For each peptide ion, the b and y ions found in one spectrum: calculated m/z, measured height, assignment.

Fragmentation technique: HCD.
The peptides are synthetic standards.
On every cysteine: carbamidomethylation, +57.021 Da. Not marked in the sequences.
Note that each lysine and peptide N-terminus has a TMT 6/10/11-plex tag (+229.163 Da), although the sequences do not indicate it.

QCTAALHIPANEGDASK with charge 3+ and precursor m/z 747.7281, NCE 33
358.229 2 b1
376.276 10 y1
463.308 10 y2
475.243 1 y7++
506.266 100 b7++
534.345 22 y3
559.288 31 y9++
562.808 21 b8++
611.334 1 b9++
615.830 6 y10++
619.307 1 b3
646.853 2 b10++
649.372 5 y4
684.359 2 y11++
690.344 6 b4
706.393 18 y5
761.381 30 b5
768.396 3 b12++
835.436 10 y6
854.420 2 b14++
874.465 72 b6
949.479 9 y7
1011.524 20 b7
1020.516 6 y8
1117.569 62 y9
1124.608 8 b8
1230.653 3 y10

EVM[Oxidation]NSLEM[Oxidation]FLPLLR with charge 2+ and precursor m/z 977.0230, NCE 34
175.119 58 y1
288.203 9 y2
359.213 100 b1
458.281 71 b2
498.340 83 y4
605.317 22 b3
611.424 24 y5
719.360 12 b4
758.492 14 y6
806.392 13 b5
905.528 16 y7
919.476 17 b6
1034.570 8 y8
1048.518 21 b7
1147.654 6 y9
1195.554 6 b8
1234.686 7 y10
1342.622 5 b9
1348.729 7 y11
1455.706 8 b10

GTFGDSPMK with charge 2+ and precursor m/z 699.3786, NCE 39
287.192 24 b1
376.276 53 y1
388.239 30 b2
507.316 21 y2
535.308 14 b3
592.329 9 b4
604.369 47 y3
691.401 68 y4
707.356 100 b5
794.388 20 b6
806.428 4 y5
863.449 11 y6
891.441 2 b7
1010.518 6 y7
1022.481 4 b8
1111.566 2 y8

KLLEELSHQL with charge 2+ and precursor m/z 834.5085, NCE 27
260.160 6 y2
397.219 23 y3
484.251 11 y4
536.344 3 b5++
587.428 4 b1
592.886 8 b6++
597.336 4 y5
636.402 18 b7++
700.512 2 b2
704.932 59 b8++
726.378 4 y6
768.961 100 b9++
813.596 3 b3
855.421 3 y7
942.639 7 b4
1071.681 7 b5
1081.589 2 y9
1184.766 11 b6
1271.797 15 b7
1408.856 5 b8

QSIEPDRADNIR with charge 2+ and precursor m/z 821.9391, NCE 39
175.119 78 y1
288.203 14 y2
358.229 58 b1
402.246 100 y3
445.261 42 b2
478.749 12 y8++
558.345 26 b3
588.310 20 y5
621.320 18 b9++
687.387 61 b4
734.883 5 b11++
744.411 74 y6
784.440 8 b5
899.467 23 b6
1241.632 9 b9
1468.759 5 b11

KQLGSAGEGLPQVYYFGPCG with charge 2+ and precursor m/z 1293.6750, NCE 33
236.070 21 y2
333.123 100 y3
390.144 60 y4
537.213 31 y5
587.428 12 b1
700.276 13 y6
700.419 71 b10++
715.487 10 b2
748.945 6 b11++
812.975 73 b12++
828.571 10 b3
862.509 57 b13++
885.592 6 b4
944.041 38 b14++
972.624 8 b5
1025.572 15 b15++
1043.661 11 b6
1099.107 4 b16++
1100.683 5 b7
1127.617 3 b17++
1187.519 8 y10
1229.725 15 b8
1286.747 20 b9
1399.831 58 b10
1624.942 6 b12
1724.011 5 b13
1887.074 3 b14

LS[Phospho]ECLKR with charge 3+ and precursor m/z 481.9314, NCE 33
175.119 52 y1
266.692 10 y2++
323.234 20 y3++
343.254 11 b1
403.249 100 y4++
467.771 80 y5++
510.253 5 b2
635.338 13 b6++
639.295 2 b3
799.326 2 b4

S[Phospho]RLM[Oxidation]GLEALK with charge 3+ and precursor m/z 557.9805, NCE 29
245.184 6 y2++
277.138 17 b2++
333.681 15 b3++
345.223 3 y4++
376.276 97 y1
397.169 9 b1
407.198 31 b4++
435.709 12 b5++
489.360 70 y2
492.251 42 b6++
556.772 67 b7++
560.397 100 y3
592.291 30 b8++
638.386 11 y9++
648.833 15 b9++
689.440 56 y4
802.524 7 y5
859.545 17 y6

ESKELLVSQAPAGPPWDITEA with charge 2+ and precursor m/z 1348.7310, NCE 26
359.213 5 b1
772.458 15 b10++
831.388 5 y7
885.014 19 b13++
928.441 71 y8
932.545 7 b4
933.540 9 b14++
985.463 33 y9
1045.629 9 b5
1075.107 14 b16++
1132.620 65 b17++
1153.552 100 y11
1158.714 12 b6
1189.162 44 b18++
1224.589 26 y12
1239.686 15 b19++
1257.782 33 b7
1304.207 38 b20++
1344.814 8 b8
1352.648 6 y13
1439.680 11 y14
1472.872 13 b9
1543.910 56 b10
1712.000 7 b12
1769.021 11 b13

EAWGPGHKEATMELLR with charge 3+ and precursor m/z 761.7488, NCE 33
175.119 29 y1
288.203 3 y2
359.213 22 b1
401.287 9 y3
430.250 22 b2
616.329 13 b3
660.381 3 y9++
661.370 8 y5
673.351 16 b4
725.896 5 b9++
728.911 4 y10++
757.422 3 y11++
761.414 53 b10++
762.418 100 y6
805.948 4 y12++
827.425 8 b6
833.455 12 y7
834.459 15 y13++
877.458 3 b12++
927.498 5 y14++
941.980 7 b13++
962.498 9 y8
963.017 6 y15++
964.484 6 b7
1055.064 4 b15++
1319.755 3 y9
1513.836 4 y11

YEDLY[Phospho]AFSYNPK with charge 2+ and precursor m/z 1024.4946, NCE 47
376.276 28 y1
393.234 32 b1
473.328 56 y2
522.276 22 b2
587.371 5 y3
637.303 100 b3
750.387 23 b4
837.467 1 y5
993.417 10 b5
1064.454 4 b6

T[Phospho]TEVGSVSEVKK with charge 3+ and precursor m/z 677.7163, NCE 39
367.270 12 y2++
376.276 100 y1
411.184 23 b1
416.805 39 y3++
481.326 11 y4++
512.232 7 b2
524.842 31 y5++
574.376 11 y6++
617.892 16 y7++
641.274 11 b3
646.403 50 y8++
695.937 38 y9++
733.534 21 y2
760.458 15 y10++
810.982 35 y11++
832.602 9 y3
961.645 8 y4
1048.677 23 y5
1234.777 8 y7
1291.799 17 y8